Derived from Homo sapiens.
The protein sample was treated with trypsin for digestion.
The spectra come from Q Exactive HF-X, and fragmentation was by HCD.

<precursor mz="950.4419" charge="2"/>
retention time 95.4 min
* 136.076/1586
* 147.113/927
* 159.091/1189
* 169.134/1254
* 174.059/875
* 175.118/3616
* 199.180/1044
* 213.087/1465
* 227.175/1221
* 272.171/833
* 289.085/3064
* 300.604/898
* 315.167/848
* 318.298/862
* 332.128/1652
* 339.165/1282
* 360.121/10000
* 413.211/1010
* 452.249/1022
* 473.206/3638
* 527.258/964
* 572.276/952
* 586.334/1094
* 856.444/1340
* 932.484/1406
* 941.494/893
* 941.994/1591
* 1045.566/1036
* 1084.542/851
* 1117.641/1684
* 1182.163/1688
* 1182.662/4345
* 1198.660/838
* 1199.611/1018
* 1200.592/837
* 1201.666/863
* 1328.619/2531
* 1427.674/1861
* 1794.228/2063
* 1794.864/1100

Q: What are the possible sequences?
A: [Acetyl]-MDALVEDDICILNHEK, 0.99

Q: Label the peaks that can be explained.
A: {"y1": 147.113, "b1": 174.059, "int. IL-CO": 199.180, "int. IL": 227.175, "b2": 289.085, "a3": 332.128, "b3": 360.121, "y3": 413.211, "b4": 473.206, "y4": 527.258, "b5": 572.276, "y7": 856.444, "y9": 1084.542, "y11": 1328.619, "y12": 1427.674}

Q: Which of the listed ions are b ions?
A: b1, b2, b3, b4 and b5.

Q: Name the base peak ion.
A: Peak m/z 360.121 -> b3: the first 3 residues (MDA), charge 1+.